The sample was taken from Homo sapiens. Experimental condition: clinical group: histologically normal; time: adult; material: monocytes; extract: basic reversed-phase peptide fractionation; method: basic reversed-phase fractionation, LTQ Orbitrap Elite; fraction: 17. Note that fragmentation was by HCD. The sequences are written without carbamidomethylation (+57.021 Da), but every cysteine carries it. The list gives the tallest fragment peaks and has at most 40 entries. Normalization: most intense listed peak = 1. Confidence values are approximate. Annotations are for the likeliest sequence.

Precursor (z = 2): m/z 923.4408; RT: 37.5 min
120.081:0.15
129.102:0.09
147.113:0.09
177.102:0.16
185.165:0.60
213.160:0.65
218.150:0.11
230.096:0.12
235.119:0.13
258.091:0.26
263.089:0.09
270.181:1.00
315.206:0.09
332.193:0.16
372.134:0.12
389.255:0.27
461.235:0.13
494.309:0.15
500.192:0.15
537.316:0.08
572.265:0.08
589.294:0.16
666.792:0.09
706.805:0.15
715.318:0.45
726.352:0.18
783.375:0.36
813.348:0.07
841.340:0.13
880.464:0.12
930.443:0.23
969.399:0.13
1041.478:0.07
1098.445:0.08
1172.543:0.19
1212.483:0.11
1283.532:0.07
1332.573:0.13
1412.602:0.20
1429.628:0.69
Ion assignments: 147.113 y1 +K, 218.150 y2 +A, 332.193 y3 +N, 461.235 y4 +E, 589.294 y5 +Q, 726.352 y6 +H, 783.375 y7 +G, 930.443 y8 +F, 1172.543 y10 +NQ, 1332.573 y11 +C, 666.792 y11 2+, 1429.628 y12 +P, 715.318 y12 2+, 213.160 b2 +VL, 270.181 b3 +G, 129.102 y1-H2O, 572.265 y5-NH3, 1041.478 y9-NH3, 1412.602 y12-NH3, 706.805 y12-NH3 2+, 185.165 a2, 230.096 internal PC-CO, 258.091 internal PC, 372.134 internal PCN, 500.192 internal PCNQ, 120.081 imm(F)
Putative peptide: VLGFPCNQFGHQENAK
Confidence in the match: confident
Modifications: only the fixed ones
Molecular formula: C81H120N24O24S
Error: +2.3 ppm
Protein match: Glutathione peroxidase 1 (GPX1, P07203)
Protein positions: 73-88
Species: Homo sapiens
Precursor neutral mass: 1844.867 Da
Stretches of unproven order: V1-L2, N7-Q8